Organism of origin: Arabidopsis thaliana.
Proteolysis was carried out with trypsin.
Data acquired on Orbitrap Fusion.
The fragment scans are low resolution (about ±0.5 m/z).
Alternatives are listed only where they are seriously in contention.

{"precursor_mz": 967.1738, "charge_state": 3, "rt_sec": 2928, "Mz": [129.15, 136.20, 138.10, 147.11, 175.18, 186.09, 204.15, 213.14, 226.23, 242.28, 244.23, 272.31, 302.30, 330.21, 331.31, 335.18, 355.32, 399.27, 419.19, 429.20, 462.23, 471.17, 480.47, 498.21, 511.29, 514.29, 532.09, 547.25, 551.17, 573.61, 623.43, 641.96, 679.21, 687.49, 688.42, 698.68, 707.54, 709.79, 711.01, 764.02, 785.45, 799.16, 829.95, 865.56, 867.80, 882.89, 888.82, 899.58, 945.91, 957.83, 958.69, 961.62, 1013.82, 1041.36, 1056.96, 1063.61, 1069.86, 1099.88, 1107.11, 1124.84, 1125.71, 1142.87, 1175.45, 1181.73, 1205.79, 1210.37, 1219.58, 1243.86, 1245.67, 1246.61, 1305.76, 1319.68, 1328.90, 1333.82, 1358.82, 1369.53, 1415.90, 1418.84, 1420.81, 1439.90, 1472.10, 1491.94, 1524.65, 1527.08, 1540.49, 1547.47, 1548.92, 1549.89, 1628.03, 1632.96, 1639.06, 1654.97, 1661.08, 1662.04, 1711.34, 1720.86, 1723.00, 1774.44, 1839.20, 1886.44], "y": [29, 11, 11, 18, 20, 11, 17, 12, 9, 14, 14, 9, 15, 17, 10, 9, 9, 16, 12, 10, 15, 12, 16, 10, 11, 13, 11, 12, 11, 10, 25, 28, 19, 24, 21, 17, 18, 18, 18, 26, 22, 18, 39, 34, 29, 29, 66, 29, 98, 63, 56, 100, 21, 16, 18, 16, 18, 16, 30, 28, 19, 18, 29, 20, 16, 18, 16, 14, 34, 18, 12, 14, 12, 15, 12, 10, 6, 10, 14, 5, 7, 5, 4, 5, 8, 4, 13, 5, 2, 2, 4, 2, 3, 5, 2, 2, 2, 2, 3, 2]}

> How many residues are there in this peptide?
Peptide length = 27 residues.

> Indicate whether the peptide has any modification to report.
Yes, it bears oxidation on M18.

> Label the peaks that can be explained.
129.15: y1-H2O
147.11: y1
226.23: y2-H2O
244.23: y2
551.17: b5
687.49: y7 or y13^2+
698.68: b13-H2O^2+
707.54: b13^2+
764.02: b14^2+
961.62: prec-H2O^3+
1013.82: b9
1142.87: b10
1175.45: y22^2+ or b22-H2O^2+
1181.73: b11-H2O
1243.86: y23^2+
1245.67: y12
1246.61: y12 isotope
1328.90: b25^2+
1527.08: b14
1654.97: b15

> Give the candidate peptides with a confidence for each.
ALNDHHVLLEGTLLKPNM[+15.9949]VTPGSDSPK (confidence 98%)